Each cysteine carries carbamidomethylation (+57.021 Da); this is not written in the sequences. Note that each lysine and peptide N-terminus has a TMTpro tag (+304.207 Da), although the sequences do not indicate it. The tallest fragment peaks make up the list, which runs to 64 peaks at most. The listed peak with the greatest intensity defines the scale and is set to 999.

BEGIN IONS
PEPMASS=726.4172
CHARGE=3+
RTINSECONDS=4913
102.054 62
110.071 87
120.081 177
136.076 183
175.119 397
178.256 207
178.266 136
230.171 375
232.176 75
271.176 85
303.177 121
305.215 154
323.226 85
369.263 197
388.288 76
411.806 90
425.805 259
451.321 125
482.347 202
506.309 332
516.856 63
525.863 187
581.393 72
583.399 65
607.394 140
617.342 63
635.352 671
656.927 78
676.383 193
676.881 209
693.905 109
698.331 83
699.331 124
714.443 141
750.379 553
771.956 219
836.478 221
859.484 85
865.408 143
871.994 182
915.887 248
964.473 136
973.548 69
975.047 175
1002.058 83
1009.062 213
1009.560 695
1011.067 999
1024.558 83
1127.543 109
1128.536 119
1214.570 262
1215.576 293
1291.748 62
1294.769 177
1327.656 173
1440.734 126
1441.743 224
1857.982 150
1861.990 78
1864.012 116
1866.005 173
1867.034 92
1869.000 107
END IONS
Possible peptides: {"KLLSYVDDEAFIR": 0.90}
Modified residues: only the fixed ones
Molecular formula: C88[13C]14H163N19[15N]4O28
Precursor error: -4.2 ppm
Intensity explained: 48%
Neutral mass: 2176.230 Da
Residues the ladder does not order: F11-I12
Peak annotations:
175.119  y1
506.309  y4
635.352  y5
750.379  y6
865.408  y7
964.473  y8
1127.543  y9
1214.570  y10
1327.656  y11
1440.734  y12
369.263  b1 2+
425.805  b2 2+
482.347  b3 2+
525.863  b4 2+
607.394  b5 2+
656.927  b6 2+
714.443  b7 2+
771.956  b8 2+
836.478  b9 2+
871.994  b10 2+
271.176  y2-NH3
617.342  y5-H2O
516.856  b4-H2O 2+
102.054  E immonium
120.081  F immonium
136.076  Y immonium
305.215  tag ion
1215.576  y10 isotope

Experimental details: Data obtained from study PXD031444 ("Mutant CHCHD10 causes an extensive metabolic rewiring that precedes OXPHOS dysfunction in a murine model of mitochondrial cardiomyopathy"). Sample: Mus musculus. Recorded for this sample: material: heart. The peptides come from proteins digested with trypsin. Measured on Orbitrap Fusion Lumos (HCD).